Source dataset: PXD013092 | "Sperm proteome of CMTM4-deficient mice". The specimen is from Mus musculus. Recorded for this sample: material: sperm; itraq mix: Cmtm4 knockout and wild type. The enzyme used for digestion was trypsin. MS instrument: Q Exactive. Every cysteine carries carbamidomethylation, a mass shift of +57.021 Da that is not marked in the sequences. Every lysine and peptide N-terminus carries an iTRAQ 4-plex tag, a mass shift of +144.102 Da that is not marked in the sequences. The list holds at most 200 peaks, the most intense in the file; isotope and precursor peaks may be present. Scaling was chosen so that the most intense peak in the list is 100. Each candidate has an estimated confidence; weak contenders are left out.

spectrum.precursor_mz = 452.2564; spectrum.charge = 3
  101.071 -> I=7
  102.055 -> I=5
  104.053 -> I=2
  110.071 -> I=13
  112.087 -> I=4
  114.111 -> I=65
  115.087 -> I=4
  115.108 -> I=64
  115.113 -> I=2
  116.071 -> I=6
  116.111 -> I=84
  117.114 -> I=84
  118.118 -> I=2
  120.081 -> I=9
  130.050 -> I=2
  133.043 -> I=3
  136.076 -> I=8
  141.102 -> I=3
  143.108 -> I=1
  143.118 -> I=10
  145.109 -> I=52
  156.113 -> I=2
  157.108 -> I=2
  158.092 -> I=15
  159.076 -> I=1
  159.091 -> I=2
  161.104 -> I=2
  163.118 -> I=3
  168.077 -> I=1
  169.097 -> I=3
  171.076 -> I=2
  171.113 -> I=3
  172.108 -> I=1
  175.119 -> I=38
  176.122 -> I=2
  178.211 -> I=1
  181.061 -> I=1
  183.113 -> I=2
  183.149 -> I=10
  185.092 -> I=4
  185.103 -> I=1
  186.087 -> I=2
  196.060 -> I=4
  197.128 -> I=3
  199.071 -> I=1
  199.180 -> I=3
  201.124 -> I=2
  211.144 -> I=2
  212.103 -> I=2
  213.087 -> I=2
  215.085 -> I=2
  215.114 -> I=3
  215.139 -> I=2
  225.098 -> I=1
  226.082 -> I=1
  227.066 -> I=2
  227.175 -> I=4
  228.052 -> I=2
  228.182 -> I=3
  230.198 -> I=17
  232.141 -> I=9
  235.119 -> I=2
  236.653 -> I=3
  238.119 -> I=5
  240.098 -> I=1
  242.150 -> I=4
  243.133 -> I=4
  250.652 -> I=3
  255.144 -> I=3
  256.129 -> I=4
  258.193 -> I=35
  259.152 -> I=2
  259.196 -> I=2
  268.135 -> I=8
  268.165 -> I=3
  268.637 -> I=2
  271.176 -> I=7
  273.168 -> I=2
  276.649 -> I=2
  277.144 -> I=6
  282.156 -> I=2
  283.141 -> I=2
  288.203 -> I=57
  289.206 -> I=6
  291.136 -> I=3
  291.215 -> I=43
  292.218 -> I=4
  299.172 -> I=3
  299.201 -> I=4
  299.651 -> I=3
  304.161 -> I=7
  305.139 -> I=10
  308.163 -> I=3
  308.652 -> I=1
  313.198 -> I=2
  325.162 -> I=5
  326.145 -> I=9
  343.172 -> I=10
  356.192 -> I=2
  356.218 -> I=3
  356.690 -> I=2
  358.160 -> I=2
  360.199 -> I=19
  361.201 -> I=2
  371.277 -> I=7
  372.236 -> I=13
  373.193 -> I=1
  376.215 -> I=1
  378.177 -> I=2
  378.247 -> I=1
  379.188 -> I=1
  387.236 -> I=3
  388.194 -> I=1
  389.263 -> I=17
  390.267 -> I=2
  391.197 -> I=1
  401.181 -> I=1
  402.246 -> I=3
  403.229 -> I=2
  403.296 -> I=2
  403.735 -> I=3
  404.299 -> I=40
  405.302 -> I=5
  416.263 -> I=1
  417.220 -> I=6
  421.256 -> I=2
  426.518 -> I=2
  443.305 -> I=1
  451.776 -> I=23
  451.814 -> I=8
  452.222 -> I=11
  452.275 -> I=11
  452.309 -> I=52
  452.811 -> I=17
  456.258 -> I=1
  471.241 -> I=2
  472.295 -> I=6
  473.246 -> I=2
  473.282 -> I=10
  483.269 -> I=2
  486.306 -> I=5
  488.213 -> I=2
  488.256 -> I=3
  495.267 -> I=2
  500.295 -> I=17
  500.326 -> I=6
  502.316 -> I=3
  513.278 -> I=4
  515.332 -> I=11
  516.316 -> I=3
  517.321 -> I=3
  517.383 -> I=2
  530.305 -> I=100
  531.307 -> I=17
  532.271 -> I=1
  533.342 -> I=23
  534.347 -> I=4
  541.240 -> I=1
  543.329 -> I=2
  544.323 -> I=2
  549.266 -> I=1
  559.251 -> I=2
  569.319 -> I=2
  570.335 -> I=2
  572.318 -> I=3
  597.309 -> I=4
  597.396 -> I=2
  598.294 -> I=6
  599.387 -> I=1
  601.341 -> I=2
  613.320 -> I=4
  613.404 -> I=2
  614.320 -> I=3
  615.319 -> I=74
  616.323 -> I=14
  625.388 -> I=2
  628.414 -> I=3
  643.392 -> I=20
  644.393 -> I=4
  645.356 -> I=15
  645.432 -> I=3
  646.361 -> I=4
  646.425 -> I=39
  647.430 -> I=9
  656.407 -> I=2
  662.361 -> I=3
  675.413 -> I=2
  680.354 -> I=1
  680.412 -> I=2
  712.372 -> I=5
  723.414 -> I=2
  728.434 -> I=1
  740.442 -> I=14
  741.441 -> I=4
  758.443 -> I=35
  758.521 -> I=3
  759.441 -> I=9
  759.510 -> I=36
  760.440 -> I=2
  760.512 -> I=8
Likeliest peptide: INQDPLGIQGR [99%]
PTMs: only the fixed ones; Calculated mass: 1353.7486 Da; Backbone bonds with an ion: 10 of 10; Source protein: Alpha-N-acetylgalactosaminidase (Naga, Q9QWR8); Precursor neutral mass: 1353.747 Da; Residues the ladder does not order: none
Marked peaks:
mz,ion
101.071,imm Q
112.087,imm R-NH3
114.111,reporter ion
115.108,reporter ion
115.113,reporter ion
116.111,reporter ion
117.114,reporter ion
118.118,reporter ion isotope
145.109,tag ion
157.108,y1-H2O
158.092,y1-NH3
175.119,y1
176.122,y1 isotope
215.114,y2-NH3
230.198,a1
232.141,y2
258.193,b1
259.196,b1 isotope
268.165,internal-PLG
299.172,internal-GIQ
343.172,y3-NH3
356.192,internal-GIQG
360.199,y3
361.201,y3 isotope
372.236,b2
456.258,y4-NH3
472.295,a3
473.282,y4
483.269,b3-NH3
500.295,b3
513.278,y5-NH3
530.305,y5
531.307,y5 isotope
597.309,b4-H2O
598.294,b4-NH3
615.319,b4
616.323,b4 isotope
643.392,y6
644.393,y6 isotope
712.372,b5
723.414,y7-NH3
740.442,y7
741.441,y7 isotope